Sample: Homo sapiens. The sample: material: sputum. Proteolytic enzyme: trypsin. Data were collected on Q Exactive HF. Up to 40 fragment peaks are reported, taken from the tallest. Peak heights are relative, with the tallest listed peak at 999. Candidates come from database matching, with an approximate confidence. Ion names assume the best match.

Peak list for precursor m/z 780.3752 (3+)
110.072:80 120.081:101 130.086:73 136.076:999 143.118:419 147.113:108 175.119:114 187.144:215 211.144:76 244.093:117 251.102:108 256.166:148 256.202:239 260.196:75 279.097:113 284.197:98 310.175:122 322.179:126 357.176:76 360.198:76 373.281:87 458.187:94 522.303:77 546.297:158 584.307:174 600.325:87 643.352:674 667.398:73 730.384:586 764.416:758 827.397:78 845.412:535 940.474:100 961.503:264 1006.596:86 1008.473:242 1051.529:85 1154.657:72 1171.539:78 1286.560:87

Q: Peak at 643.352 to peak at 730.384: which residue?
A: That is a gap of 87.032, so it matches serine (S) (residue mass 87.032).

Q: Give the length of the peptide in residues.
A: Residue count: 21.

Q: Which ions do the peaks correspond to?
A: y1 at 175.119, y3 at 360.198, y5 at 546.297, y6 at 643.352, y6++ at 322.179, y7 at 730.384, y8 at 845.412, y9 at 1008.473, y10 at 1171.539, y11 at 1286.560, b3 at 256.166, b6 at 584.307, b9 at 940.474, y8-H2O at 827.397, NE internal at 244.093, DY-CO internal at 251.102, DY internal at 279.097, ELN internal at 357.176, imm(Y) at 136.076

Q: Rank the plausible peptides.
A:
  AAIAQELNELDYYDSPSVNAR | 99%

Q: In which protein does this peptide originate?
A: Alpha-actinin-1 (ACTN1, P12814), residues 455 to 475.

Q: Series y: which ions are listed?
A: y1, y3, y5, y6, y7, y8, y9, y10 and y11.

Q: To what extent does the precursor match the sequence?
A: The theoretical value, m/z 780.3765, yields a relative error of -1.7 ppm.

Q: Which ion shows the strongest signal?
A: The signal at m/z 136.076 is annotated imm(Y): the immonium ion of tyrosine.